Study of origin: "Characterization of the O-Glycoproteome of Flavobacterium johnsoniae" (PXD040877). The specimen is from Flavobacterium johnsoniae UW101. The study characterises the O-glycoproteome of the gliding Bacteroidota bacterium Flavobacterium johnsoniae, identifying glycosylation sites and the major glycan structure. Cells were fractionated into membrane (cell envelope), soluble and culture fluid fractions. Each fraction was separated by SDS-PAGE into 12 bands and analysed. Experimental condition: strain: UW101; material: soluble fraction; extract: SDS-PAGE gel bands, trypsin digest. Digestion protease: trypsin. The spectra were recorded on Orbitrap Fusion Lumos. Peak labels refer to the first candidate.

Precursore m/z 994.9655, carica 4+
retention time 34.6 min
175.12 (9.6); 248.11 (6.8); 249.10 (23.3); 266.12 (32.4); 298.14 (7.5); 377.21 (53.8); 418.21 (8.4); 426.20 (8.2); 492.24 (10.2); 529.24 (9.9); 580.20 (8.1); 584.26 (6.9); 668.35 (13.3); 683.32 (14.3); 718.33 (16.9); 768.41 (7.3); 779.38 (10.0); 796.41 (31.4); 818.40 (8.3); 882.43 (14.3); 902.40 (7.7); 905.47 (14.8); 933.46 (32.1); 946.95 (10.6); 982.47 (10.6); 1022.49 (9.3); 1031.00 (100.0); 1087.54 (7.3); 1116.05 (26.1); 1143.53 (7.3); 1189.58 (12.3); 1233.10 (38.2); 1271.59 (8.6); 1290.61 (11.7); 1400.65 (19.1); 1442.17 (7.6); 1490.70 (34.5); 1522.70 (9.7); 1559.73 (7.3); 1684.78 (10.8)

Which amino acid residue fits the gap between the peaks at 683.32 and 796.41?
Here the gap is 113.09, a match for leucine or isoleucine (L/I) with its residue mass of 113.08.

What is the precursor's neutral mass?
3975.833 Da; that is (m/z − 1.00728) times 4.

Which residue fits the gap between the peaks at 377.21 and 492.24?
The residue mass of aspartate (D) is 115.03, which matches the gap of 115.03.

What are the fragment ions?
175.12 -> y1+, 377.21 -> y3+, 492.24 -> y4+, 718.33 -> y6+, 818.40 -> y14++, 882.43 -> y15++, 946.95 -> y16++, 982.47 -> y17++, 1031.00 -> y18++, 1087.54 -> y19++, 1116.05 -> y20++, 1189.58 -> y21++, 1233.10 -> y22++, 1290.61 -> y23++, 1400.65 -> y25++, 1522.70 -> y27++, 266.12 -> b2+, 584.26 -> b5+, 683.32 -> b6+, 796.41 -> b7+, 933.46 -> b8+, 902.40 -> b16++, 1143.53 -> y10-NH3+, 1271.59 -> y11-NH3+, 1022.49 -> y18-NH3++, 1490.70 -> y27-CH4SO++, 248.11 -> b2-H2O+, 249.10 -> b2-NH3+, 779.38 -> b7-NH3+, 768.41 -> a7+, 905.47 -> a8+, 298.14 -> int. PAE, 418.21 -> int. GFNV, 426.20 -> int. PAEQ, 580.20 -> int. PM[Oxidation]GYD

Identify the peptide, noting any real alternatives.
HQGFNVLHPM[Oxidation]GYDSFGLPAEQYAIQTGQRPEDTTR - 0.99